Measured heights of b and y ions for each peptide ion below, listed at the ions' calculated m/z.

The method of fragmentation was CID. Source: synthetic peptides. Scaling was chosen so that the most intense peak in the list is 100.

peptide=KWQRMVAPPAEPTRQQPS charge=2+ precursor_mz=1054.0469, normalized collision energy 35
547.800:1 <b9^2>
583.319:2 <b10^2>
599.341:12 <b4>
604.307:2 <y11^2>
615.321:5 <y5>
689.360:2 <y13^2>
696.366:2 <b12^2>
716.369:2 <y6>
730.382:8 <b5>
746.890:2 <b13^2>
813.421:100 <y7>
824.941:17 <b14^2>
829.450:15 <b6>
832.930:5 <y15^2>
888.970:30 <b15^2>
896.960:5 <y16^2>
900.487:60 <b7>
942.464:6 <y8>
952.999:40 <b16^2>
989.999:15 <y17^2>
997.540:8 <b8>
1001.526:49 <b17^2>
1013.501:15 <y9>
1094.593:2 <b9>
1110.554:8 <y10>
1165.630:13 <b10>
1207.607:75 <y11>
1278.644:31 <y12>
1294.672:90 <b11>
1377.712:14 <y13>
1391.725:1 <b12>
1492.773:2 <b13>
1508.753:19 <y14>
1648.874:4 <b14>
1776.933:1 <b15>

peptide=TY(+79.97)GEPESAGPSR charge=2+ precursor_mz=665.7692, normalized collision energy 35
345.085:24 <b2>
359.204:4 <y3>
400.698:1 <y8^2>
402.106:6 <b3>
416.225:19 <y4>
487.262:7 <y5>
531.149:54 <b4>
574.294:12 <y6>
615.245:1 <y11^2>
703.337:2 <y7>
757.244:5 <b6>
800.390:100 <y8>
844.276:2 <b7>
915.313:7 <b8>
929.432:3 <y9>
972.335:2 <b9>
986.454:28 <y10>

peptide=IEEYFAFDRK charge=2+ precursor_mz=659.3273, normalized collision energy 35
243.134:31 <b2>
303.214:63 <y2>
372.177:31 <b3>
392.211:3 <y6^2>
418.241:18 <y3>
473.743:17 <y7^2>
535.240:15 <b4>
538.264:100 <y8^2>
565.309:48 <y4>
586.275:2 <b9^2>
602.785:58 <y9^2>
636.346:92 <y5>
682.308:8 <b5>
753.345:12 <b6>
783.415:99 <y6>
900.414:8 <b7>
946.478:64 <y7>
1015.441:34 <b8>
1075.521:61 <y8>
1171.542:15 <b9>
1204.563:6 <y9>

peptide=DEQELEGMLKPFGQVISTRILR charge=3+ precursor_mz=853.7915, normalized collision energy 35
373.135:3 <b3>
502.178:7 <b4>
571.854:1 <y10^2>
615.262:3 <b5>
645.388:1 <y11^2>
693.914:29 <y12^2>
744.305:3 <b6>
745.468:2 <y6>
757.962:15 <y13^2>
801.326:4 <b7>
814.504:31 <y14^2>
880.024:15 <y15^2>
908.535:100 <y16^2>
932.367:3 <b8>
973.056:70 <y17^2>
1029.598:41 <y18^2>
1045.451:3 <b9>
1085.679:6 <y9>
1094.120:23 <y19^2>
1136.586:1 <b20^2>
1158.149:5 <y20^2>
1193.128:4 <b21^2>

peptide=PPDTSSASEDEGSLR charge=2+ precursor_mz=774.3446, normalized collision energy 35
288.203:2 <y2>
310.140:10 <b3>
375.235:2 <y3>
411.187:7 <b4>
432.257:27 <y4>
498.219:5 <b5>
561.299:100 <y5>
569.255:1 <y11^2>
585.251:3 <b6>
656.289:8 <b7>
676.326:29 <y6>
677.292:7 <y13^2>
725.818:37 <y14^2>
743.321:12 <b8>
805.369:18 <y7>
872.363:8 <b9>
892.401:62 <y8>
963.438:40 <y9>
987.390:70 <b10>
1050.470:44 <y10>
1116.433:8 <b11>
1137.502:39 <y11>
1173.454:1 <b12>
1238.550:26 <y12>
1260.486:2 <b13>
1353.576:17 <y13>
1373.570:2 <b14>
1450.629:16 <y14>

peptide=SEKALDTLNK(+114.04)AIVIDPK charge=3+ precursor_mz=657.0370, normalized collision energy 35
244.166:65 <y2>
342.718:2 <y6^2>
345.177:2 <b3>
359.193:8 <y3>
373.190:1 <b7^2>
416.214:6 <b4>
429.732:2 <b8^2>
472.277:10 <y4>
486.753:2 <b9^2>
499.306:8 <y8^2>
529.298:18 <b5>
556.327:12 <y9^2>
571.345:33 <y5>
607.822:18 <b10^2>
612.869:5 <y10^2>
643.341:12 <b11^2>
644.325:28 <b6>
663.393:3 <y11^2>
684.429:28 <y6>
699.883:24 <b12^2>
720.906:5 <y12^2>
745.373:7 <b7>
749.417:46 <b13^2>
755.466:34 <y7>
777.448:4 <y13^2>
805.959:18 <b14^2>
812.967:7 <y14^2>
858.457:13 <b8>
863.473:100 <b15^2>
877.015:11 <y15^2>
911.999:1 <b16^2>
941.536:2 <y16^2>
972.500:9 <b9>
997.604:3 <y8>
1111.647:4 <y9>
1214.638:3 <b10>
1285.675:2 <b11>
1398.759:1 <b12>

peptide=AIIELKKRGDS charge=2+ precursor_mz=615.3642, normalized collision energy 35
185.128:2 <b2>
298.213:4 <b3>
398.768:4 <b7^2>
402.240:5 <y7^2>
427.255:15 <b4>
434.199:12 <y4>
466.762:7 <y8^2>
476.819:11 <b8^2>
505.329:4 <b9^2>
523.304:50 <y9^2>
540.339:6 <b5>
562.294:100 <y5>
579.846:7 <y10^2>
668.434:1 <b6>
690.389:20 <y6>
796.529:3 <b7>
803.473:21 <y7>
932.516:15 <y8>
1045.600:9 <y9>